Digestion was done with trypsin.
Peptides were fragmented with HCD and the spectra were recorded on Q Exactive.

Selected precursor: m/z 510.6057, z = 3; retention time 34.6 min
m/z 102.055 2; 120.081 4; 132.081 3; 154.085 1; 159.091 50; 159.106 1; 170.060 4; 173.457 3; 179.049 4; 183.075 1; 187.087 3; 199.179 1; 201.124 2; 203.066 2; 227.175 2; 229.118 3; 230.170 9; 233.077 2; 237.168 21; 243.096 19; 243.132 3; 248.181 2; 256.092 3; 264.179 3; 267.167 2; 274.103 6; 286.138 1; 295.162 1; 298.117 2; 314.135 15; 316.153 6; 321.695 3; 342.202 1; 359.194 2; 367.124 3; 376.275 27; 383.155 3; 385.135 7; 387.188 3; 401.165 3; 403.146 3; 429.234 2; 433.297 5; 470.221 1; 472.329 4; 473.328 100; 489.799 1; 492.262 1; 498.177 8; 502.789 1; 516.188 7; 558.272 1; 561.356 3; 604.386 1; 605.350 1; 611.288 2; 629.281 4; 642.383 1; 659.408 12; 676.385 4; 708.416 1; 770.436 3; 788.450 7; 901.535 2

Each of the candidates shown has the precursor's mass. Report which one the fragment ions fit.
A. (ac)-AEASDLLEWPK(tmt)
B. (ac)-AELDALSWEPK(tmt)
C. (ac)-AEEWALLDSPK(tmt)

Result: A, (ac)-AEASDLLEWPK(tmt).

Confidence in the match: confident, 99%
Fragment assignments: y1 (376.275), y2 (473.328), y2++ (237.168), y3 (659.408), y4 (788.450), y5 (901.535), b2 (243.096), b3 (314.135), b4 (401.165), b5 (516.188), b6 (629.281), y3-NH3 (642.383), y3-NH3++ (321.695), y4-H2O (770.436), b4-H2O (383.155), a3 (286.138), int. LL-CO (199.179), int. DL-CO (201.124), int. SD (203.066), int. LL (227.175), int. DL (229.118), int. LE (243.132), int. ASD-H2O (256.092), int. ASD (274.103), int. SDL (316.153), int. DLL (342.202), int. ASDL (387.188), int. EASD (403.146), int. SDLL (429.234), imm E (102.055), imm W (159.091), intact tag (230.170)